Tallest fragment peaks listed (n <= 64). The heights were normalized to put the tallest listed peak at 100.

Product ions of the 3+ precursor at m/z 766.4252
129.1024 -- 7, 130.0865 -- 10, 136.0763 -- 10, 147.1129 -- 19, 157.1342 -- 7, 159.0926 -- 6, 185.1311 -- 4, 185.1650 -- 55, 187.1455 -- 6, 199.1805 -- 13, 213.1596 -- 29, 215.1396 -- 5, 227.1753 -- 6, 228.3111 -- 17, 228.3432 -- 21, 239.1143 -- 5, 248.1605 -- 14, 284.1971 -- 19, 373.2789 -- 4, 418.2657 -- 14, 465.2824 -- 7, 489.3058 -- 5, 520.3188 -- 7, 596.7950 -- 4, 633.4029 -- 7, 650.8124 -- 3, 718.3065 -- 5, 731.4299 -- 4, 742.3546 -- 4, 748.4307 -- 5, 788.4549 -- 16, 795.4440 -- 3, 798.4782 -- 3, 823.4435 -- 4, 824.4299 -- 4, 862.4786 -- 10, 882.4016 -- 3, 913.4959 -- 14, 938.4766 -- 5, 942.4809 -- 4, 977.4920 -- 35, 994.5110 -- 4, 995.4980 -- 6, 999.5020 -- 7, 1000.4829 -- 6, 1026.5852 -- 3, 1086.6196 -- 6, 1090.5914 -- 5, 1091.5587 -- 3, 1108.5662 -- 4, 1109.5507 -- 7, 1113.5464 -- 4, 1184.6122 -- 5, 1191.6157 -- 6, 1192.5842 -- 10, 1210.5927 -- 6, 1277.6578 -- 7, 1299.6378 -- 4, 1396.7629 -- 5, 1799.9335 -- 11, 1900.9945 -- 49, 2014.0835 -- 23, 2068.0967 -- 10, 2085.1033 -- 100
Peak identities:
mz,ion
2085.1033,y19
185.1650,a2
1900.9945,y17
213.1596,b2
2014.0835,y18
284.1971,b3
147.1129,y1
788.4549,y8
248.1605,y2
418.2657,y4
1799.9335,y16
2068.0967,y19-NH3
130.0865,y1-NH3
129.1024,y1-H2O
1086.6196,y11
187.1455,internal IT-CO
159.0926,imm. W
1090.5914,y20-H2O²⁺
489.3058,y5
1184.6122,y12-NH3
215.1396,internal IT
942.4809,y17-NH3²⁺
731.4299,y7
Call: VIAITQQRWDANIGELAGITK, confident, 99%
Modifications: none
Theoretical neutral mass: 2296.2539 Da
Mass error: -0.1 ppm
Explained intensity: 59%
Backbone bonds with an ion: 11 of 20
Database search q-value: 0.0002

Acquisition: Sample organism: Kingella kingae PYKK081. Conditions of this sample: strain: KK03; genotype: wild type; material: purified type IV pili; medium: chocolate agar. Peptides were generated by digestion with trypsin. Measurements were performed with Orbitrap Exploris 480 as the instrument.